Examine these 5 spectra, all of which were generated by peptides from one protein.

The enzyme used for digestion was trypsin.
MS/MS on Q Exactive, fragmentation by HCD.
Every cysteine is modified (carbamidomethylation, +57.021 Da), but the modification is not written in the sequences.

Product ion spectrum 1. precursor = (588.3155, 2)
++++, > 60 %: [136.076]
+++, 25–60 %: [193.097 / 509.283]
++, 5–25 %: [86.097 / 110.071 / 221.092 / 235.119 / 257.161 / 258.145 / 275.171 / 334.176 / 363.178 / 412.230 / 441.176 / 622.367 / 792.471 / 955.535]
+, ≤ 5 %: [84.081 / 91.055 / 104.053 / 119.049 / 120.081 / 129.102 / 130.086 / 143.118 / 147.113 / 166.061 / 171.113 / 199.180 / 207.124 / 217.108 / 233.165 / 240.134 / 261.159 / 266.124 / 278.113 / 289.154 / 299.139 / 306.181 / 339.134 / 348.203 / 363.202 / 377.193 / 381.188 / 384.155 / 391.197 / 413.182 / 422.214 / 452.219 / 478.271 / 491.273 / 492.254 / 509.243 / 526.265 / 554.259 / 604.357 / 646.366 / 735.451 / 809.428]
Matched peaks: 147.113 = y1 +K | 275.171 = y2 +Q | 412.230 = y3 +H | 509.283 = y4 +P | 622.367 = y5 +I | 735.451 = y6 +I | 792.471 = y7 +G | 955.535 = y8 +Y | 478.271 = y8++ | 221.092 = b2 +GY | 384.155 = b3 +Y | 441.176 = b4 +G | 554.259 = b5 +I | 129.102 = y1-H2O | 130.086 = y1-NH3 | 257.161 = y2-H2O | 258.145 = y2-NH3 | 491.273 = y4-H2O | 492.254 = y4-NH3 | 193.097 = a2 | 413.182 = a4 | 526.265 = a5 | 143.118 = internal GI-CO | 171.113 = internal GI | 207.124 = internal PH-CO | 235.119 = internal PH | 266.124 = internal HQ | 334.176 = internal YGI | 348.203 = internal IPH | 363.178 = internal PHQ | 84.081 = immonium K-NH3 | 86.097 = immonium L/I | 110.071 = immonium H | 136.076 = immonium Y
Likeliest peptide: GYYGIIPHQK
Confidence: 0.99

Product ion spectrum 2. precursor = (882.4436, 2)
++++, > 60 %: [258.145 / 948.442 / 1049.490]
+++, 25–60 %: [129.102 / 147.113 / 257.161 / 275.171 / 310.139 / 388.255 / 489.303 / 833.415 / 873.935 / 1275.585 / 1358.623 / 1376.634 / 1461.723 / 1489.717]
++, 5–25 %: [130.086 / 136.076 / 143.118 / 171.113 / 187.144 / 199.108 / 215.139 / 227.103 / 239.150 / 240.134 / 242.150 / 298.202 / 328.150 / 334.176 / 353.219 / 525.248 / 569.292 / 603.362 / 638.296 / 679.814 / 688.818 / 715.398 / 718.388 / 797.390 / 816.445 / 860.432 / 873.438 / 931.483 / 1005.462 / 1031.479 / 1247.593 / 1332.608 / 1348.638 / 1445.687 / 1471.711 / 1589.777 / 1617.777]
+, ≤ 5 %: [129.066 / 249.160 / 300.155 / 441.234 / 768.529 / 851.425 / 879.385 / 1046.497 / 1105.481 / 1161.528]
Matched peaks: 147.113 = y1 +K | 275.171 = y2 +Q | 388.255 = y3 +L | 489.303 = y4 +T | 715.398 = y6 +PE | 816.445 = y7 +T | 1046.497 = y9 +DD | 1161.528 = y10 +D | 797.390 = y13++ +YIR | 171.113 = b2 +AV | 334.176 = b3 +Y | 603.362 = b5 +IR | 718.388 = b6 +D | 833.415 = b7 +D | 948.442 = b8 +D | 1049.490 = b9 +T | 525.248 = b9++ | 1275.585 = b11 +PE | 638.296 = b11++ | 1376.634 = b12 +T | 688.818 = b12++ | 1489.717 = b13 +L | 1617.777 = b14 +Q | 129.102 = y1-H2O | 130.086 = y1-NH3 | 257.161 = y2-H2O | 258.145 = y2-NH3 | 1031.479 = b9-H2O | 1358.623 = b12-H2O | 679.814 = b12-H2O++ | 1471.711 = b13-H2O | 143.118 = a2 | 1247.593 = a11 | 1348.638 = a12 | 1461.723 = a13 | 1589.777 = a14 | 873.438 = precursor-H2O++ | 873.935 = precursor-NH3++ | 187.144 = internal TL-CO | 199.108 = internal TP | 215.139 = internal TL | 227.103 = internal PE | 242.150 = internal LQ | 310.139 = internal TPE-H2O | 328.150 = internal TPE | 441.234 = internal PETL | 569.292 = internal PETLQ | 136.076 = immonium Y
Likeliest peptide: AVYIRDDDTPETLQK
Confidence: 0.99

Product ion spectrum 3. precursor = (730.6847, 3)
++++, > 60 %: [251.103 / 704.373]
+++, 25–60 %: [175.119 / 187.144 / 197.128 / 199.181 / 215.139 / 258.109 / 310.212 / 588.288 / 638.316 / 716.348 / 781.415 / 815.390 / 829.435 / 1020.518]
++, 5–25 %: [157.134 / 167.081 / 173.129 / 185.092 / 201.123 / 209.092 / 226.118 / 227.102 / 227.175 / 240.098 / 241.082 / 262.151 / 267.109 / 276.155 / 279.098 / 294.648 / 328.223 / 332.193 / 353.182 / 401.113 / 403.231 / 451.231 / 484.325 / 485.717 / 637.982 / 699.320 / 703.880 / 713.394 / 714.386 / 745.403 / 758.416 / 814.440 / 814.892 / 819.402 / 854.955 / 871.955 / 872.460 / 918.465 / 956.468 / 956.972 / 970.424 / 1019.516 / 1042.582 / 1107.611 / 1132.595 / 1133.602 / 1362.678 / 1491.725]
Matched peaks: 175.119 = y1 +R | 451.231 = y3 +FE | 226.118 = y3++ | 588.288 = y4 +H | 294.648 = y4++ | 716.348 = y5 +Q | 829.435 = y6 +I | 1362.678 = y11 | 1491.725 = y12 +E | 814.892 = y13++ +H | 956.468 = y16++ +PSV | 637.982 = y16+++ | 279.098 = b2 +DY | 251.103 = a2 | 240.098 = internal GEA-H2O | 258.109 = internal GEA | 956.972 = y16++ isotope
Likeliest peptide: DYPSVHEYGEALIQHFER
Confidence: 0.99

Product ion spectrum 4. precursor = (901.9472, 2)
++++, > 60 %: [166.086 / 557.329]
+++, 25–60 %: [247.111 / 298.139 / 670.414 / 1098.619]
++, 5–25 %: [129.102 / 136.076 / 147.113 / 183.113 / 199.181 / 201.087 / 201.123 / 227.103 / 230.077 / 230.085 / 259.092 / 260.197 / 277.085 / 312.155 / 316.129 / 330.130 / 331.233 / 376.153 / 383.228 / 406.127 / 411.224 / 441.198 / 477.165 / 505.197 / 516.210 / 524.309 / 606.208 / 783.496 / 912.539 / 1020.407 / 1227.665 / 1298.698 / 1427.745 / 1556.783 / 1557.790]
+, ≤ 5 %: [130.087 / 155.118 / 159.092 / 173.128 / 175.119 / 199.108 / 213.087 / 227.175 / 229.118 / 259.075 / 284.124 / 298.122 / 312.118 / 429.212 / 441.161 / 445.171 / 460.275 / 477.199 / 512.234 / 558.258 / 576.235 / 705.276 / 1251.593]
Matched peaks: 147.113 = y1 +K | 260.197 = y2 +I | 331.233 = y3 +A | 460.275 = y4 +E | 557.329 = y5 +P | 670.414 = y6 +L | 783.496 = y7 +I | 912.539 = y8 +E | 1098.619 = y9 +W | 1227.665 = y10 +E | 1298.698 = y11 +A | 1427.745 = y12 +E | 1556.783 = y13 +E | 247.111 = b2 +VM(ox) | 376.153 = b3 +E | 505.197 = b4 +E | 576.235 = b5 +A | 705.276 = b6 +E | 1020.407 = b8 +WE | 129.102 = y1-H2O | 130.087 = y1-NH3 | 183.113 = b2-CH4SO | 312.155 = b3-CH4SO | 441.198 = b4-CH4SO | 512.234 = b5-CH4SO | 477.199 = a4 | 199.108 = internal PE-CO | 199.181 = internal IL-CO | 201.087 = internal EA | 227.103 = internal PE | 227.175 = internal IL | 259.075 = internal M(ox)E-H2O | 259.092 = internal EE | 277.085 = internal M(ox)E | 298.139 = internal PEA | 312.118 = internal EEA-H2O | 316.129 = internal EW | 330.130 = internal EEA | 406.127 = internal M(ox)EE | 411.224 = internal LPEA | 429.212 = internal WEI | 445.171 = internal EWE | 477.165 = internal M(ox)EEA | 516.210 = internal EAEW | 558.258 = internal EWEI | 159.092 = immonium W | 1557.790 = y13 isotope
Likeliest peptide: VM(ox)EEAEWEILPEAIK
Confidence: 0.99

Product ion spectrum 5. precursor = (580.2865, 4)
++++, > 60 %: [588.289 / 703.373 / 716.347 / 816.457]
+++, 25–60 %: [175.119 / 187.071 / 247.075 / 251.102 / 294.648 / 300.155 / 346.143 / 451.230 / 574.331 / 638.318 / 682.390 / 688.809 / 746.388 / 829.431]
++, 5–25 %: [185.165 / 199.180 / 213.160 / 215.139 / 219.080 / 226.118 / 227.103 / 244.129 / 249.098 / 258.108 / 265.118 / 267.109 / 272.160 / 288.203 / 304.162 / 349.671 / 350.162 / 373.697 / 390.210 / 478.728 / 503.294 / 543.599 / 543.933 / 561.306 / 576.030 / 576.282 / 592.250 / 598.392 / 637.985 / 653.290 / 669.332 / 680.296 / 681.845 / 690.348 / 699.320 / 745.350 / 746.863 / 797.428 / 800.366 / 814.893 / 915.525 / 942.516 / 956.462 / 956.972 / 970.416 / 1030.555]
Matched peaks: 175.119 = y1 +R | 304.162 = y2 +E | 451.230 = y3 +F | 226.118 = y3++ | 588.289 = y4 +H | 294.648 = y4++ | 716.347 = y5 +Q | 829.431 = y6 +I | 942.516 = y7 +L | 681.845 = y11++ | 814.893 = y13++ +HE | 543.599 = y13+++ | 637.985 = y16+++ +PSV | 244.129 = b2 +KD | 690.348 = b6 | 478.728 = b8++ +HE | 653.290 = b11++ +YGE | 688.809 = b12++ +A | 745.350 = b13++ +L | 699.320 = y5-NH3 | 349.671 = y5-H2O++ | 350.162 = y5-NH3++ | 227.103 = b2-NH3 | 680.296 = b12-NH3++ | 576.030 = precursor-NH3++++ | 187.071 = internal GE | 249.098 = internal HE-H2O | 258.108 = internal GEA | 267.109 = internal HE | 543.933 = y13+++ isotope | 576.282 = precursor-NH3++++ isotope | 638.318 = y16+++ isotope
Likeliest peptide: KDYPSVHEYGEALIQHFER
Confidence: 0.99

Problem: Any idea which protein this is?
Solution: Phosphoribosylglycinamide formyltransferase (purN, A3DEV0, Acetivibrio thermocellus).

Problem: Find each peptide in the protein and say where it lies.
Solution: KDYPSVHEYGEALIQHFER (61-79), DYPSVHEYGEALIQHFER (62-79), GYYGIIPHQK (121-130), AVYIRDDDTPETLQK (160-174), VMEEAEWEILPEAIK (176-190).

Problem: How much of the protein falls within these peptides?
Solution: 59 of 209 residues; coverage 28%.